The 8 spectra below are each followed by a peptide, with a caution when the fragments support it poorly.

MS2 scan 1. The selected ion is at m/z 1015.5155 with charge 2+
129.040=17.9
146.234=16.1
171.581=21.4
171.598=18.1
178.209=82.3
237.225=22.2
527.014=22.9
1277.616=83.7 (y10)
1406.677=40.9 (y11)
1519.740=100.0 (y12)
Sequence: DKGPIIETYQGFIETYR
Estimated probability: 60%

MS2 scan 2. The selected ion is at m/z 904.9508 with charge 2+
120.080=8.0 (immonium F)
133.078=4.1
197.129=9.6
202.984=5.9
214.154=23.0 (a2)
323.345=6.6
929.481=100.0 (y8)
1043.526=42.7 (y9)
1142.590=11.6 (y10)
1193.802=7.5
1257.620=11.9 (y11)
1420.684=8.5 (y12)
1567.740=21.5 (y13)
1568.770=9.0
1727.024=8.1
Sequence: QIFYDVNPPEGFNLR
Estimated probability: 90%
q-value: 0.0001 | Protein match: GDP-fucose protein O-fucosyltransferase 2 (LOC113492331, A0A7E5VBC9) | Protein positions: 44-58

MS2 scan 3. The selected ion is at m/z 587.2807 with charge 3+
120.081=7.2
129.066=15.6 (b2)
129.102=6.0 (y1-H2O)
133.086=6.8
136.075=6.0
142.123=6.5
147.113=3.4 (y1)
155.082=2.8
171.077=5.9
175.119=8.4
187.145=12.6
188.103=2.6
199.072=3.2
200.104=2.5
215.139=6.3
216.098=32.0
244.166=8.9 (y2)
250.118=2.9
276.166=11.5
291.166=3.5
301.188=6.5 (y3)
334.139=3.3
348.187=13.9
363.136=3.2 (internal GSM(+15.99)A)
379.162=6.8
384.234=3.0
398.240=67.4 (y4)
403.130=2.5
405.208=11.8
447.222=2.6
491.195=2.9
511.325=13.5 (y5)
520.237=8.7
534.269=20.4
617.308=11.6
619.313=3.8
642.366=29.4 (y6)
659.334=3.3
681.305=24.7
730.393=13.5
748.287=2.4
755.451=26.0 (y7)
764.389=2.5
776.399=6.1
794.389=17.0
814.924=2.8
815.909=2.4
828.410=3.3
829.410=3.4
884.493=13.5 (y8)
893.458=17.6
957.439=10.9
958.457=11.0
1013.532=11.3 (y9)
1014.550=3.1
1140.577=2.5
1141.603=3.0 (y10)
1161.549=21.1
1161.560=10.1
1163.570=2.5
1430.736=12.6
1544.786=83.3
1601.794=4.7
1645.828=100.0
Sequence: GAQGSM(+15.99)AQEEIMLPGPK
Estimated probability: 99%
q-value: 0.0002 | Protein match: Far upstream element-binding protein 3 isoform X1 (LOC113494229, A0A7E5VJ04) | Protein positions: 201-217

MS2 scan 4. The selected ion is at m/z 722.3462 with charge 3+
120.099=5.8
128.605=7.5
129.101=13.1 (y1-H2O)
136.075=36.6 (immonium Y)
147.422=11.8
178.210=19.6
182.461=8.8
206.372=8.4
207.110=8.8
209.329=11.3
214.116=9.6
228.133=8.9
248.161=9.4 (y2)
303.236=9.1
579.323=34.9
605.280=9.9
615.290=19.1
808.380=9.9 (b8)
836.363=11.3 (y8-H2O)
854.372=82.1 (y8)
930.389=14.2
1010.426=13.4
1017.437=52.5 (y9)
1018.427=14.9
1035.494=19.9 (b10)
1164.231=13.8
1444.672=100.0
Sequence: KSTPSGSYLNLYDTSSTDTK
Estimated probability: 90%
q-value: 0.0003 | Protein match: Telomerase-binding protein EST1A isoform X1 (LOC113506987, A0A7E5WZL5) | Protein positions: 316-335

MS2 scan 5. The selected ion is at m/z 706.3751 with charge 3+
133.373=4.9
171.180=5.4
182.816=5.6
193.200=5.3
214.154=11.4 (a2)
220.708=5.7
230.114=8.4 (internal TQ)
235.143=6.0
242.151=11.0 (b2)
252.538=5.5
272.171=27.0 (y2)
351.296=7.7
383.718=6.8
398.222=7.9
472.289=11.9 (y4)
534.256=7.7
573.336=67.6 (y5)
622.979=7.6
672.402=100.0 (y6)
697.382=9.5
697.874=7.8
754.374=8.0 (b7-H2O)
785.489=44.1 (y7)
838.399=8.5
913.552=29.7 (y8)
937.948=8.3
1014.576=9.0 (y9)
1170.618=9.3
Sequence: QLTNSLDETTTQIVTSIPR
Estimated probability: 90%
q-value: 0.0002 | Protein match: Conserved oligomeric Golgi complex subunit 7 (LOC113492313, A0A7E5VBA7) | Protein positions: 46-64

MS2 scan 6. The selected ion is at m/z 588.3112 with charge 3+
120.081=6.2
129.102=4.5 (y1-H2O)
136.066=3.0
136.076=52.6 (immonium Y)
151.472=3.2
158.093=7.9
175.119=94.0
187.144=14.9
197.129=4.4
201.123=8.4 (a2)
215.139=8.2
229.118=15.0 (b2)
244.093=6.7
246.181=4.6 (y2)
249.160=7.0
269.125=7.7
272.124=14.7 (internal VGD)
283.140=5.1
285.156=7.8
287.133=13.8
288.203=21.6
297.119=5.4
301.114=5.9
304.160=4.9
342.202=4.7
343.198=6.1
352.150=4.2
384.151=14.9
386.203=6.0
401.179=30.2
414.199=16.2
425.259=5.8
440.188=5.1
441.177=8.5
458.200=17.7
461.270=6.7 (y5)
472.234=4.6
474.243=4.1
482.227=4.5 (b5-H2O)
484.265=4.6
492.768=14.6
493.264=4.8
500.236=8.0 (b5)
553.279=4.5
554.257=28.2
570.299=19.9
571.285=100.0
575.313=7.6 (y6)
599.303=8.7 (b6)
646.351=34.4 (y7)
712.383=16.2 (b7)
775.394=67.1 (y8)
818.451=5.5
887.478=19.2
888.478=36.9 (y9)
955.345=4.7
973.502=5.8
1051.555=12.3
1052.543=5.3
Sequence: VEVGDVIYIEANSGAVK
Estimated probability: 99%
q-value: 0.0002

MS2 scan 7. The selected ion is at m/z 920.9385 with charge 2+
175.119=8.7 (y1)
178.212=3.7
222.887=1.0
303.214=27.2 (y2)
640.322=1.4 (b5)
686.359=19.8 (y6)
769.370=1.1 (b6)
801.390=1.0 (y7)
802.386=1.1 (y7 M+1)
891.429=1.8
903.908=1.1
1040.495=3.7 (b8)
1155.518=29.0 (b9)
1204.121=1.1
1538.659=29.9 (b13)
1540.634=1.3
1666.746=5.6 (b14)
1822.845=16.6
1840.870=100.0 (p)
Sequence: VQFHQERDDGPNDKR
Estimated probability: 90%
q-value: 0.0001 | Protein match: Far upstream element-binding protein 3 isoform X1 (LOC113494229, A0A7E5VJ04) | Protein positions: 340-354

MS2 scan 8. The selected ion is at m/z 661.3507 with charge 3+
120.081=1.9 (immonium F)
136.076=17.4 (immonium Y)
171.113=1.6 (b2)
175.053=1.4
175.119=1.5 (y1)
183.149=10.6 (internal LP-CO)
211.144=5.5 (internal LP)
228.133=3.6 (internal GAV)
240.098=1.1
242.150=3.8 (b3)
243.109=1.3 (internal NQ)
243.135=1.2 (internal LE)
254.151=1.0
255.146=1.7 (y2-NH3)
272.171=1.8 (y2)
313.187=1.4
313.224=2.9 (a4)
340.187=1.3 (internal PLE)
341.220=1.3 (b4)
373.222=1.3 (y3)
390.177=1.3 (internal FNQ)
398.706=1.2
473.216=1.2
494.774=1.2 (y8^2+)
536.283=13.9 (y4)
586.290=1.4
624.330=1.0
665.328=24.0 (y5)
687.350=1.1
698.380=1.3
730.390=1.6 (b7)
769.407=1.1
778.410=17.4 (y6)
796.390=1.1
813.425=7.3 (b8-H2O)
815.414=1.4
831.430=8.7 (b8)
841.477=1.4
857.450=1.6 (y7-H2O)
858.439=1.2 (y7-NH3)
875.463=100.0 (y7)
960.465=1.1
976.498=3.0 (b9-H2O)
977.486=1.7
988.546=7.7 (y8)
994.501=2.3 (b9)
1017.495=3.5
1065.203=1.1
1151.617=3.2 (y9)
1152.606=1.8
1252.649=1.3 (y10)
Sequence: LGAVFNQTYLPLEYTPR
Estimated probability: 99%
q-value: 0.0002

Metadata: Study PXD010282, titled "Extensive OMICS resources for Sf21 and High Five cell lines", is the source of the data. Organisms in this study: Spodoptera frugiperda and Trichoplusia ni. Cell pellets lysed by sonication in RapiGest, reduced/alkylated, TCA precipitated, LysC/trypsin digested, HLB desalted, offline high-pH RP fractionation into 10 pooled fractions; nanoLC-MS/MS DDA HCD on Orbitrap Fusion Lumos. The enzyme used for digestion was trypsin. Peaks come from MaxQuant's processed lists, in which most multiply charged fragments are given as 1+.